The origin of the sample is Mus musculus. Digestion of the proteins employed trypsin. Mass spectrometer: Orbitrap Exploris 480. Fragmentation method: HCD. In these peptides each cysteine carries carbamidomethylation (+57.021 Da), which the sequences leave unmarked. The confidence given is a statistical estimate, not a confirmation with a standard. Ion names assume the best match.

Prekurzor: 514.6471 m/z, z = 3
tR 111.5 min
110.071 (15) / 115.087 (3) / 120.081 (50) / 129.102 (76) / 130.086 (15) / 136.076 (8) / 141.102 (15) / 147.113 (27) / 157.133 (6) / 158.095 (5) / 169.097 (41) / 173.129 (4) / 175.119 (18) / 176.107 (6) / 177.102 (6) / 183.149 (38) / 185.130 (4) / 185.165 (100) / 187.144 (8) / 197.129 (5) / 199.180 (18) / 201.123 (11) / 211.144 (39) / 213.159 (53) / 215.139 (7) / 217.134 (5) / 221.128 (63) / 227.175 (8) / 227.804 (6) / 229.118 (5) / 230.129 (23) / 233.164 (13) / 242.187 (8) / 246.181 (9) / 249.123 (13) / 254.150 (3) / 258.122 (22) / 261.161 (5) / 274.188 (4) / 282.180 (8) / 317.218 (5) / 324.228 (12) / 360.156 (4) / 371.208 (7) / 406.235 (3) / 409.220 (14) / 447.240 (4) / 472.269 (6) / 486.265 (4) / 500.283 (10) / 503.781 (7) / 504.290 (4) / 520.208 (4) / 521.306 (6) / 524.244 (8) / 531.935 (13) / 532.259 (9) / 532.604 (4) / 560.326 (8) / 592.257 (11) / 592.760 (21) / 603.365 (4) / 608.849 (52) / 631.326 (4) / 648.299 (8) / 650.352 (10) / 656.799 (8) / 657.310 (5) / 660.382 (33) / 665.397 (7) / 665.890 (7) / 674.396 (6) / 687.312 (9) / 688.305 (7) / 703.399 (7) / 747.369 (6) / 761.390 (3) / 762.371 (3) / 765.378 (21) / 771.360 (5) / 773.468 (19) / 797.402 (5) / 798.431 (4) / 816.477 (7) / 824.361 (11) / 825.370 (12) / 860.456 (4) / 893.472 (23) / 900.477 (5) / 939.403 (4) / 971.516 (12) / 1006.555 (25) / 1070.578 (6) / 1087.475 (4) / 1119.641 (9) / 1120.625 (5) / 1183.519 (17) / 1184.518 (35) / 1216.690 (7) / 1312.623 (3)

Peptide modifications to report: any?
No, none to report.

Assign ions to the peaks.
y1 +K = 147.113, y2 +V = 246.181, y3 +A = 317.218, y5 +GF = 521.306, y5++ = 261.161, y6 +E = 650.352, y7 +D = 765.378, y8 +K = 893.472, y8++ = 447.240, y9 +L = 1006.555, y9++ = 503.781, y10 +L = 1119.641, y10++ = 560.326, y11 +P = 1216.690, y11++ = 608.849, y11+++ = 406.235, y12++ +I = 665.397, b2 +VI = 213.159, y1-H2O = 129.102, y1-NH3 = 130.086, y7-H2O = 747.369, a2 = 185.165, IIP internal = 324.228, imm. F = 120.081

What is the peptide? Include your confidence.
VIIPLLKDEGFAVK (high, 99%)
Probably mixed in: TFIVPAIKPFDHYDFSR, 4+, precursor 514.02. Ions: y1 = 175.119, b2 = 249.123, y3 = 409.220, y4 = 524.244, y5 = 687.312, y9 = 1183.519